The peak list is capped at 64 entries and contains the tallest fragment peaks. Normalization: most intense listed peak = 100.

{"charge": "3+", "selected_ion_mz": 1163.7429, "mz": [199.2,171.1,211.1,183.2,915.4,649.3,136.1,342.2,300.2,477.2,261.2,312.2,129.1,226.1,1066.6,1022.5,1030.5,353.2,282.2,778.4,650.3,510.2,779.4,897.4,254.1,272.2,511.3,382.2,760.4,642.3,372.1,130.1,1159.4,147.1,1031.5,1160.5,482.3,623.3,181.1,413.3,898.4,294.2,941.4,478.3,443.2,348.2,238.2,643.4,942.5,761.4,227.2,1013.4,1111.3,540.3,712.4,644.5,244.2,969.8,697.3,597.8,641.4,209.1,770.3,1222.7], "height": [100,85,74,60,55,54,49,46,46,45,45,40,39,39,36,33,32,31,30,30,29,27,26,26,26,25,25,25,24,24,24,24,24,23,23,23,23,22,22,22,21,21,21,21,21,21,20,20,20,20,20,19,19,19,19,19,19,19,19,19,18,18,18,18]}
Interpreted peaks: y1-H2O = 129.1; y1 = 147.1; a2 = 171.1; b2-H2O = 181.1; b2 = 199.2; y2-NH3 = 244.2; y2 = 261.2; a3 = 272.2; b3-H2O = 282.2; b3 = 300.2; y4 = 477.2; b5 = 510.2; b6-H2O = 623.3; b6 = 641.4; y6 = 649.3; y6 13C = 650.3; b7 = 712.4; y7-H2O or b13 2+ = 760.4; y7 = 778.4; y8-H2O = 897.4; y8 = 915.4; b9 = 941.4; y9-NH3 = 1013.4; y9 = 1030.5; y9 13C = 1031.5; y10 = 1159.4
Best candidate: TPTPLMANDS(ph)TET(ph)S(ph)EAGEEEEDHEGDSENK - very low; else TPTPLMANDS(ph)T(ph)ET(ph)SEAGEEEEDHEGDSENK - very low; else TPTPLMANDS(ph)T(ph)ETS(ph)EAGEEEEDHEGDSENK - very low; else TPTPLMANDST(ph)ET(ph)S(ph)EAGEEEEDHEGDSENK - very low
Protein: Synaptic vesicle membrane protein VAT-1 homolog-like (Vat1l, Q80TB8)
Residues: 381-410
Taxon: Mus musculus
Measured neutral mass: 3488.207 Da

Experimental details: The sample is from Mus musculus. The spectra were recorded on Orbitrap Fusion Lumos. MS2 resolution: low (0.5 m/z tolerance).